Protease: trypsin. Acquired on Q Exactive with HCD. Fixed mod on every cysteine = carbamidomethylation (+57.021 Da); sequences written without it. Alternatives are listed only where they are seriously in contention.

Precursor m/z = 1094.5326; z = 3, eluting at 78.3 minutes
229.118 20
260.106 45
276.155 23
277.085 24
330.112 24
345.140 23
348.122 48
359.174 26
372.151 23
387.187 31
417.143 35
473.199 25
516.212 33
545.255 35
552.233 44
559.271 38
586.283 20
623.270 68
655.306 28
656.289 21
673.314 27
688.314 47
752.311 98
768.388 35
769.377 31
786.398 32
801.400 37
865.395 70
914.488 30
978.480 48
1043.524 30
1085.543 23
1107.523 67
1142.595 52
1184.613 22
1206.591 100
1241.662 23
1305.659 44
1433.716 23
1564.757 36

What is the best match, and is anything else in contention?
SITNEQILDAVAEM(ox)SVMQVVELIEAM(ox)EEK (0.95)

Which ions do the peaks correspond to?
276.155 [y2], 552.233 [y4], 623.270 [y5], 752.311 [y6], 865.395 [y7], 978.480 [y8], 1107.523 [y9], 1206.591 [y10], 1305.659 [y11], 1433.716 [y12], 1564.757 [y13], 545.255 [b5], 673.314 [b6], 786.398 [b7], 1085.543 [b10], 1184.613 [b11], 387.187 [y3-H2O], 559.271 [y5-CH4SO], 688.314 [y6-CH4SO], 801.400 [y7-CH4SO], 1043.524 [y9-CH4SO], 1142.595 [y10-CH4SO], 1241.662 [y11-CH4SO], 655.306 [b6-H2O], 656.289 [b6-NH3], 768.388 [b7-H2O], 769.377 [b7-NH3], 229.118 [int(LD)], 260.106 [int(MQ)], 277.085 [int(EM(ox))], 330.112 [int(AEM(ox)-H2O)], 345.140 [int(TNE)], 348.122 [int(AEM(ox))], 359.174 [int(VMQ)], 372.151 [int(NEQ)], 473.199 [int(TNEQ)]

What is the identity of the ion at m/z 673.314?
The ion observed at m/z 673.314 is b6. It represents the first 6 residues (SITNEQ), charge 1+.

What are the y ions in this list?
y2, y4, y5, y6, y7, y8, y9, y10, y11, y12 and y13.